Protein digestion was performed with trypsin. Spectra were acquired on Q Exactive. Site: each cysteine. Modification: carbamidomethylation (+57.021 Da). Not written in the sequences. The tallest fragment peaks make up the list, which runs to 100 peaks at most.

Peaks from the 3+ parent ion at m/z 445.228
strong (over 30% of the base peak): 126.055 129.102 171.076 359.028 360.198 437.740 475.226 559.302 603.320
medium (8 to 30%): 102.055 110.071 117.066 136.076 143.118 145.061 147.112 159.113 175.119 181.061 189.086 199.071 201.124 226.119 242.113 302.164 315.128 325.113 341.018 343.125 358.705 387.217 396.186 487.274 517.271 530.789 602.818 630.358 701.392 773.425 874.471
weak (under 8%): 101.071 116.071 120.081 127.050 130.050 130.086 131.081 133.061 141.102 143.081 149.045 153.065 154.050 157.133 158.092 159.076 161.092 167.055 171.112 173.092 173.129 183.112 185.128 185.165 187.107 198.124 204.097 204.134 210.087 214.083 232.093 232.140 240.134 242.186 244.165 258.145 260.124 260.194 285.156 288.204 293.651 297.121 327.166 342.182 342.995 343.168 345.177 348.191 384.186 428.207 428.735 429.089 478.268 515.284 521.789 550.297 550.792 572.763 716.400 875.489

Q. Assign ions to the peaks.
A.
175.119  y1+
232.140  y2+
360.198  y3+
475.226  y4+
603.320  y5+
302.164  y5++
716.400  y6+
358.705  y6++
773.425  y7+
387.217  y7++
874.471  y8+
437.740  y8++
487.274  y9++
530.789  y10++
559.302  y11++
602.818  y12++
158.092  y1-NH3+
343.168  y3-NH3+
293.651  y5-NH3++
428.735  y8-H2O++
478.268  y9-H2O++
521.789  y10-H2O++
550.297  y11-H2O++
550.792  y11-NH3++
199.071  b2-H2O+
343.125  b4-H2O+
102.055  a1+
189.086  a2+
117.066  SG-CO internal
127.050  SG-H2O internal
131.081  TG-CO internal
143.118  GI-CO internal
145.061  SG internal
159.076  TG internal
159.113  SV-CO internal
171.112  GI internal
173.129  VT-CO internal
183.112  VT-H2O internal
187.107  SV internal
201.124  VT internal
214.083  SGS-H2O internal
232.093  SGS internal
240.134  VTG-H2O internal
242.186  IK internal
258.145  VTG internal
345.177  GSVT internal
101.071  Imm-Q

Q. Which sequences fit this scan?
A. ESGSVTGIKDQGR
Posterior probability: 0.99

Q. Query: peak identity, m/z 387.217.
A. mz=387.217; ion=y7++; description=the last 7 residues (GIKDQGR), charge 2+